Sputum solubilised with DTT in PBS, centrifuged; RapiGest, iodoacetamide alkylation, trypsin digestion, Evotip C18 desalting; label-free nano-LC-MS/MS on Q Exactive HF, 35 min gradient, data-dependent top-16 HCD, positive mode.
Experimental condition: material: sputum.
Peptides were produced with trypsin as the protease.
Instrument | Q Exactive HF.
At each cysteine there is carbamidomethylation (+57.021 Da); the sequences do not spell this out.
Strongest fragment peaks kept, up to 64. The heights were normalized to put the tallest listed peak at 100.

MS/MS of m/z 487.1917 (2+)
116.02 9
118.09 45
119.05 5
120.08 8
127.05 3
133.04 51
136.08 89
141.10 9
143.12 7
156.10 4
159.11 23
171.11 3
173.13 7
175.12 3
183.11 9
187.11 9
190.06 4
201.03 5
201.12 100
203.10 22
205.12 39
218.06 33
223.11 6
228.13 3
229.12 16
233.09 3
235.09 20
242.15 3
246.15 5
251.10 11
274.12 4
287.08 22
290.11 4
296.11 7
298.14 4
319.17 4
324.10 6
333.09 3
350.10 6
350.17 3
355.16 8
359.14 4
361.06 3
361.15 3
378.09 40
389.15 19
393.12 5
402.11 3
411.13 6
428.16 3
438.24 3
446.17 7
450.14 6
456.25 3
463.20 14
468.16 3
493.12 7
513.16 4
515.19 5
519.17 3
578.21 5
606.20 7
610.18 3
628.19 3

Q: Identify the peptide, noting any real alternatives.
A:
- DLCGCYSV 99%

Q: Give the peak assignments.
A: 118.09 is y1, 205.12 is y2, 229.12 is b2, 389.15 is b3, 446.17 is b4, 606.20 is b5, 187.11 is y2-H2O, 350.17 is y3-H2O, 428.16 is b4-H2O, 201.12 is a2, 361.15 is a3, 578.21 is a5, 190.06 is int CG-CO, 218.06 is int CG, 223.11 is int YS-CO, 233.09 is int YS-H2O, 251.10 is int YS, 274.12 is int LC, 296.11 is int CY-CO, 324.10 is int CY, 378.09 is int CGC, 393.12 is int CYS-H2O, 411.13 is int CYS, 468.16 is int GCYS, 133.04 is imm C(cam), 136.08 is imm Y

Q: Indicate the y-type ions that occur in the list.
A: y1 and y2.

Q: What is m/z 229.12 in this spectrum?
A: Assignment for m/z 229.12: b2, i.e. the first 2 residues (DL), charge 1+.

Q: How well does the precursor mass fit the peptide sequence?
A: m/z calculated: 487.1913. Resulting error: +0.8 ppm.

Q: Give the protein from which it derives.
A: Immunoglobulin alpha-2 heavy chain (P0DOX2), residues 280 to 287 (other genes whose proteins hold it: 2).